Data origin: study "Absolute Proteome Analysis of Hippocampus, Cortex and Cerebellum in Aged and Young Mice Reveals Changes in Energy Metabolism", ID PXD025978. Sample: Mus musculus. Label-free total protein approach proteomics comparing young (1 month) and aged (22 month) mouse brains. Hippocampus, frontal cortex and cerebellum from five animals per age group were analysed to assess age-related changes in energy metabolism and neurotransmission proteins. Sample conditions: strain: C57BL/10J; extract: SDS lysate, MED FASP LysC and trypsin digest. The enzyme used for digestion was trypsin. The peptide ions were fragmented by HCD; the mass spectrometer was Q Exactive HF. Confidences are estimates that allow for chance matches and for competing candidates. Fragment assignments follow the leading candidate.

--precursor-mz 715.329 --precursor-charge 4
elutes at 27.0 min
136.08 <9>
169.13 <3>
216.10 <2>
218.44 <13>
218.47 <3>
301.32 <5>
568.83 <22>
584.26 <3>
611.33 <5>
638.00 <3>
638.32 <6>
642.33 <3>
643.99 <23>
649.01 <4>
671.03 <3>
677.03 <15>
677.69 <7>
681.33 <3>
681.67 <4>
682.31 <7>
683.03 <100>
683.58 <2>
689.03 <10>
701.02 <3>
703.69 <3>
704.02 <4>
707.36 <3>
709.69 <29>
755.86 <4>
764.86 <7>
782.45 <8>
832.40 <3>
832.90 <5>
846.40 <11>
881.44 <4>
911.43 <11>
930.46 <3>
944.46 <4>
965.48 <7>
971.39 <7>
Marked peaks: 136.08 = Imm-Y; 584.26 = y10++; 755.86 = b13-H2O++; 764.86 = b13++; 846.40 = b14++; 944.46 = b16++; 971.39 = y8
Best match: QNEQRQARSQNTSYPVYSENTDDK (60%)
Neutral mass: 2857.287 Da